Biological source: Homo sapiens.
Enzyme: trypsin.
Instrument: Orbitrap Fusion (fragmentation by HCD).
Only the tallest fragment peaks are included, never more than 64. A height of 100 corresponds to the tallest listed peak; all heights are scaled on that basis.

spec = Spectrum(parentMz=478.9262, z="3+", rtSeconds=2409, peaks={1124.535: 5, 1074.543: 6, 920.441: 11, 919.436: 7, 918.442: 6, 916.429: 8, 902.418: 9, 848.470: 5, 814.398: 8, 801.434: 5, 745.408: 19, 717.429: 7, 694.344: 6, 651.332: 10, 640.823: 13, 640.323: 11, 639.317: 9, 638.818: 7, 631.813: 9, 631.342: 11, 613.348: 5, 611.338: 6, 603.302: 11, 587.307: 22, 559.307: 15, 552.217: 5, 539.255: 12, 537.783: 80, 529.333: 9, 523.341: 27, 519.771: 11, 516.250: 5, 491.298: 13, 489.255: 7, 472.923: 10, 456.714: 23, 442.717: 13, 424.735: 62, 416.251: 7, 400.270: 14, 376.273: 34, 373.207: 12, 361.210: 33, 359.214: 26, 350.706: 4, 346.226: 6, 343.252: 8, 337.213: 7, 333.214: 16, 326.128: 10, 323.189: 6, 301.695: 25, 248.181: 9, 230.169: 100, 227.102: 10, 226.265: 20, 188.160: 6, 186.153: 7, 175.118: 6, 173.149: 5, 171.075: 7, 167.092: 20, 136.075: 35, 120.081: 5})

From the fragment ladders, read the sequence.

Taking the precursor at m/z 478.9262 with its charge of 3+, we get a neutral mass of 1433.757 Da.

Stepping through the y ions from the C-terminus, beginning from water plus a proton (19.018):
y1 376.273: +357.255 = K(+229.16)
y2 523.341: +147.068 = F
y3 717.429: +194.088 = H(+57.02)
y4 848.470: +131.041 = M
Final y -> MH+: 586.29 = residues left unassigned

From the N-terminus, the b series, with one proton (1.007) as its origin:
b1 361.210: +360.203 = M with the terminal +229.16
b3 587.307: +226.097 = a gap consistent with E + P

The steps fix [TMT6plex]-M<226.097>MH[Carbamidomethyl]FK[TMT6plex], where a mass stands for residues that they leave open.

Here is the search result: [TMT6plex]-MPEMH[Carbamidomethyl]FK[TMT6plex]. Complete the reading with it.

PE weighs 226.095, for the gap of 226.097.
The whole peptide comes to 1433.757 Da, against 1433.757 measured.

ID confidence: high, 90%
Fragment matches: [(376.273, "y1+ +K[TMT6plex]"), (523.341, "y2+ +F"), (717.429, "y3+ +H[Carbamidomethyl]"), (359.214, "y3++"), (848.470, "y4+ +M"), (424.735, "y4++"), (489.255, "y5++ +E"), (1074.543, "y6+ +P"), (537.783, "y6++"), (361.210, "b1+ +[TMT6plex]-M"), (587.307, "b3+ +PE"), (456.714, "b5++ +MH[Carbamidomethyl]"), (350.706, "y3-NH3++"), (333.214, "a1+"), (559.307, "a3+"), (472.923, "p-H2O+++"), (227.102, "int. PE"), (326.128, "int. MH[Carbamidomethyl]"), (120.081, "imm. F"), (230.169, "intact tag")]